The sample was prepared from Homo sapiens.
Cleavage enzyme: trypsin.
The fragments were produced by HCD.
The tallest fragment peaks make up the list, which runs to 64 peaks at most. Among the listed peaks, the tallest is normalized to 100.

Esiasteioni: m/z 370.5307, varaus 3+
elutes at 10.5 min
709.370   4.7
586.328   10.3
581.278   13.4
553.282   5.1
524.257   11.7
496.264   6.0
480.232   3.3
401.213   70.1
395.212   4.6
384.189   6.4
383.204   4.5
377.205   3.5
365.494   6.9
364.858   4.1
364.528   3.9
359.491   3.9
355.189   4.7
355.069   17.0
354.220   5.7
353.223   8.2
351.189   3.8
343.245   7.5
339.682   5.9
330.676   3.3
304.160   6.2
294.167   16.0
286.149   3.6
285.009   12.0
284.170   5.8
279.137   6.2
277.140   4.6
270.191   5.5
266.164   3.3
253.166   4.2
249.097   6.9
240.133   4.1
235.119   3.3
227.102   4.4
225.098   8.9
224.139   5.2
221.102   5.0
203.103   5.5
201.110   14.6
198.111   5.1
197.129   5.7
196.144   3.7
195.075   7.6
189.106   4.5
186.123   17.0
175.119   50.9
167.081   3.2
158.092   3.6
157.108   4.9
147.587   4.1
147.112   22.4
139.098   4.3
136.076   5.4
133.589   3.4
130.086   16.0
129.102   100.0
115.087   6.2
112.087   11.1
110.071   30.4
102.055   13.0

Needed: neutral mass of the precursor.
It is 1108.570 Da, since (m/z − 1.00728) × 3 gives that value.

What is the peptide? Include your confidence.
RHTEGKPER
Conf.: very strong
Alternatives: -

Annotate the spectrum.
102.055 imm E | 110.071 imm H | 112.087 imm R-17 | 147.587 b2^2 | 157.108 y1-18 | 158.092 y1-17 | 175.119 y1 | 186.123 internal GK | 189.106 b3-18^2 | 198.111 b3^2 | 201.110 y3^2 | 227.102 internal PE | 277.140 b2-17 | 286.149 y2-18 | 294.167 b2 | 304.160 y2 | 355.189 b6^2 | 364.528 prec-18^3 | 364.858 prec-17^3 | 377.205 b3-18 | 383.204 y3-18 | 384.189 y3-17 | 395.212 b3 | 401.213 y3 | 496.264 a4 | 524.257 b4 | 553.282 a5 | 581.278 b5 | 586.328 y5 | 709.370 b6

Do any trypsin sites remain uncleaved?
1 left uncut: after R1.

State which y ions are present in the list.
y1, y2, y3 and y5.